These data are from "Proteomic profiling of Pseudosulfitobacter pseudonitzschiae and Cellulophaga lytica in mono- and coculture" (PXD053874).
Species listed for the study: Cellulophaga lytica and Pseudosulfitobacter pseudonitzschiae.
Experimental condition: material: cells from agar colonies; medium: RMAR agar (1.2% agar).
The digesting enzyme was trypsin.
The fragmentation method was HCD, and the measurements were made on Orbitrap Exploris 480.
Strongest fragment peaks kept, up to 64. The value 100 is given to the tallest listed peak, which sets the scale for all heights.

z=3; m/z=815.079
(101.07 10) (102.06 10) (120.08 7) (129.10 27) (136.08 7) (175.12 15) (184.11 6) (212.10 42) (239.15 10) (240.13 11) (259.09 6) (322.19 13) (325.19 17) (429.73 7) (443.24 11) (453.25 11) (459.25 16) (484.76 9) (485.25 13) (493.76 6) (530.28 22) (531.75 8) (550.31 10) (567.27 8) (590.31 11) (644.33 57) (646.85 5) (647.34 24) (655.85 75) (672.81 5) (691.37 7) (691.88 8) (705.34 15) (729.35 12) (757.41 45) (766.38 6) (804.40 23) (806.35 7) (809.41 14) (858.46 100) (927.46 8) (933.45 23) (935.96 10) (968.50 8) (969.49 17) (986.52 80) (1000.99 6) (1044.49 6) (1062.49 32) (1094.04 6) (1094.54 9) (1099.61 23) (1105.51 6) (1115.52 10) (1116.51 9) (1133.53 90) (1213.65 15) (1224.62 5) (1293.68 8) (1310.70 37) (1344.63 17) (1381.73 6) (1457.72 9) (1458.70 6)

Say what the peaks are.
immonium Q at 101.07; immonium E at 102.06; immonium F at 120.08; y1 at 175.12; int PN-28 at 184.11; int PN at 212.10; b2-18 at 239.15; b2-17 at 240.13; int EE at 259.09; y2 at 322.19; int PNL at 325.19; y7^2 at 429.73; b3 at 443.24; int PNLQ at 453.25; y3 at 459.25; y8-18^2 at 484.76; y8-17^2 at 485.25; y8^2 at 493.76; y4 at 530.28; b8^2 at 531.75; y9^2 at 550.31; b9^2 at 567.27; b4 at 590.31; y5 at 644.33; y11-18^2 at 646.85; y11-17^2 at 647.34; y11^2 at 655.85; b11^2 at 672.81; y12^2 at 691.37; y12^2 isotope at 691.88; b5 at 705.34; b12^2 at 729.35; y6 at 757.41; b6 at 804.40; precursor-17^3 at 809.41; y7 at 858.46; y16^2 at 927.46; b7 at 933.45; y8-18 at 968.50; y8-17 at 969.49; y8 at 986.52; y17^2 at 1000.99; b8-18 at 1044.49; b8 at 1062.49; y18^2 at 1094.04; y18^2 isotope at 1094.54; y9 at 1099.61; b9-18 at 1115.52; b9-17 at 1116.51; b9 at 1133.53; y10 at 1213.65; y11-17 at 1293.68; y11 at 1310.70; b11 at 1344.63; y12 at 1381.73

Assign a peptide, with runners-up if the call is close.
- KQWFDVEEAPNLQTINAHFR	high

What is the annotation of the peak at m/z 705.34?
The peak at m/z 705.34 belongs to b5, i.e. the first 5 residues (KQWFD), charge 1+.